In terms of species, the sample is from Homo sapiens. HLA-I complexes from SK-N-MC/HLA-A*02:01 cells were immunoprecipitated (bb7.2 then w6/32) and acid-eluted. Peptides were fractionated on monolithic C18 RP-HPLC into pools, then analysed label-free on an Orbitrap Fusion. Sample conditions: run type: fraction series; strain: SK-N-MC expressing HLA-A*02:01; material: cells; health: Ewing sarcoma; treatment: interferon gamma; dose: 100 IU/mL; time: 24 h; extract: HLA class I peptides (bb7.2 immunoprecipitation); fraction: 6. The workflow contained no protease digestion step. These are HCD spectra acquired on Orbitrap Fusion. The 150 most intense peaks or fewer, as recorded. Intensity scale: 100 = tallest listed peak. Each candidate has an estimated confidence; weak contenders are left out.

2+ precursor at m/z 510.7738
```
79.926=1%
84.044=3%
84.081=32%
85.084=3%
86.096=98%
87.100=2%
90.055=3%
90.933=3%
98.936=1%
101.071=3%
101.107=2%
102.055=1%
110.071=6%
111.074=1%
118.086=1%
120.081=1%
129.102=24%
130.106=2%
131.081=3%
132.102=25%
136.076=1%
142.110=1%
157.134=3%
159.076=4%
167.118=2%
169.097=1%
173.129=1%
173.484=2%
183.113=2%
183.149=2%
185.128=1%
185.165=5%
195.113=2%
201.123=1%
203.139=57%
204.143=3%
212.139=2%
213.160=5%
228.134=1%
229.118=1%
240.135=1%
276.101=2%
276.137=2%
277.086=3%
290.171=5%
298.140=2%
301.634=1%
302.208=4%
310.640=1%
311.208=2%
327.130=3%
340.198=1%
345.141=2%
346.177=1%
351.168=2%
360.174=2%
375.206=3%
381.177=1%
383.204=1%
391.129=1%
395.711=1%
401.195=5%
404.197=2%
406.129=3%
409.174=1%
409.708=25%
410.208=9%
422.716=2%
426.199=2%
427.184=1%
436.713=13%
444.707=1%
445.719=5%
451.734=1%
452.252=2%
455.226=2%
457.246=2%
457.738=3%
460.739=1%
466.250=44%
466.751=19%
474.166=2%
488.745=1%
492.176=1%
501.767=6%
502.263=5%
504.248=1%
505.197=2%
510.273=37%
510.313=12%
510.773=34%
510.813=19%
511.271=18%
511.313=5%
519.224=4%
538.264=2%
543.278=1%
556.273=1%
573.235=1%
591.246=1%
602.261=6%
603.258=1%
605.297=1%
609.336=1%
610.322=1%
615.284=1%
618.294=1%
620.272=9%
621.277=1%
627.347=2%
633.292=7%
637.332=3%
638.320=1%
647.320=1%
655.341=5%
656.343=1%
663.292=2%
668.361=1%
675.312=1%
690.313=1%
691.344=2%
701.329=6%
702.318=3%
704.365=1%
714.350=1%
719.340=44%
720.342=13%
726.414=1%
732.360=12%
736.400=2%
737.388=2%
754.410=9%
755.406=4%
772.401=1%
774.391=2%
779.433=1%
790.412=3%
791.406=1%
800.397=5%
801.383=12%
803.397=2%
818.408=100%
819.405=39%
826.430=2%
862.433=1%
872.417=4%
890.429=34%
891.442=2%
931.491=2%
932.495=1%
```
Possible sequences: {"KM[+15.9949]QDTVVLA": "99%"}
Modified residues: oxidation on M2
Chemical formula: C43H77N11O15S
Precursor error: +0.9 ppm
Bond coverage: 7 of 8
Observed mass: 1019.533 Da
Labelled peaks: imm(Q-NH3) (84.044), imm(K-NH3) (84.081), imm(K-NH3) M+1 (85.084), imm(L/I) (86.096), imm(L/I) M+1 (87.100), y1 (90.055), imm(Q) (101.071), a1 (101.107), int TV-CO (173.129), int TV-H2O (183.113), y2-H2O (185.128), int VL-CO (185.165), int TV (201.123), y2 (203.139), y2 M+1 (204.143), b2-CH4SO (212.139), int VL (213.160), int M[+15.9949]Q (276.101), b2 (276.137), b5-H2O^2 (301.634), y3 (302.208), b5^2 (310.640), int QDT-H2O (327.130), b3-CH4SO (340.198), int QDT (345.141), b6-H2O^2 (351.168), b6^2 (360.174), int M[+15.9949]QD (391.129), b7-NH3^2 (401.195), b3 (404.197), b7^2 (409.708), b7^2 M+1 (410.208), b4-CH4SO (455.226), b8-H2O^2 (457.246), b8-NH3^2 (457.738), b8^2 (466.250), b8^2 M+1 (466.751), int M[+15.9949]QDT (492.176), parent-H2O^2 (501.767), parent-NH3^2 (502.263), parent^2 (510.773), parent^2 M+1 (511.271), b4 (519.224), b5-CH4SO (556.273), b5-H2O (602.261), b5 (620.272), b5 M+1 (621.277), b6-CH4SO (655.341), b6-CH4SO M+1 (656.343), a6 (691.344), b6-H2O (701.329), b6-NH3 (702.318), b6 (719.340), b6 M+1 (720.342), b7-CH4SO (754.410), b7-CH4SO M+1 (755.406), a7 (790.412), b7-H2O (800.397), b7-NH3 (801.383), b7 (818.408), b7 M+1 (819.405), b8 (931.491), b8 M+1 (932.495)
Apparently also in the isolation window: KVM[+15.9949]EEVSAI (2+), giving y1 (132.102), y3 (290.171), b3 (375.206), b4 (504.248), b5 (633.292), b6 (732.360), b8 (890.429)